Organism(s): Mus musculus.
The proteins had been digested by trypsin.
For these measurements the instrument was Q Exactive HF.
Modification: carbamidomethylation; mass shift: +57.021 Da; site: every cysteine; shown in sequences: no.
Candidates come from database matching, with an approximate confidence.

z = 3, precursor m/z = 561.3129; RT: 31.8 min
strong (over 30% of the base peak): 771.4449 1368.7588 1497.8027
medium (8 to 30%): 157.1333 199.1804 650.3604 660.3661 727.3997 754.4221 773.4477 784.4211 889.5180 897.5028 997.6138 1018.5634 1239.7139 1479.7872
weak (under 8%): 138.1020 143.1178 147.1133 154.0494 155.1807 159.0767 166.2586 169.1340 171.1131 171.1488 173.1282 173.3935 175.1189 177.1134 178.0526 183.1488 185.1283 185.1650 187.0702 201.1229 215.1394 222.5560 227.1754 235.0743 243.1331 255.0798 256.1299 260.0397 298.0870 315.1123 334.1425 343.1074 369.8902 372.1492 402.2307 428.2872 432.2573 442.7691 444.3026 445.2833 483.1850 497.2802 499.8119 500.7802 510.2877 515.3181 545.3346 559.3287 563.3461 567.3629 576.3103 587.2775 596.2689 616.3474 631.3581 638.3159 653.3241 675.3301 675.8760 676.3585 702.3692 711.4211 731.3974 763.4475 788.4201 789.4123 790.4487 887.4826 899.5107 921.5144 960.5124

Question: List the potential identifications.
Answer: ALEENQLIPTELRR
Confidence: 99%

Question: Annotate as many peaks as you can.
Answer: {"y1": 175.1189, "y3": 444.3026, "y6": 771.4449, "y7²⁺": 442.7691, "y8": 997.6138, "y9²⁺": 563.3461, "y10": 1239.7139, "y11": 1368.7588, "y12": 1497.8027, "b2": 185.1283, "y11-H2O²⁺": 675.8760, "y12-H2O": 1479.7872, "a2": 157.1333, "int. LI-CO": 199.1804, "int. LE-CO": 215.1394, "int. LI": 227.1754, "int. LE": 243.1331, "int. ENQ": 372.1492}

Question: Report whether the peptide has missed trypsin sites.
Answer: Yes, 1; the enzyme did not cut after R13.

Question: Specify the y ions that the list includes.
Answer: y1, y3, y6, y7, y8, y9, y10, y11 and y12.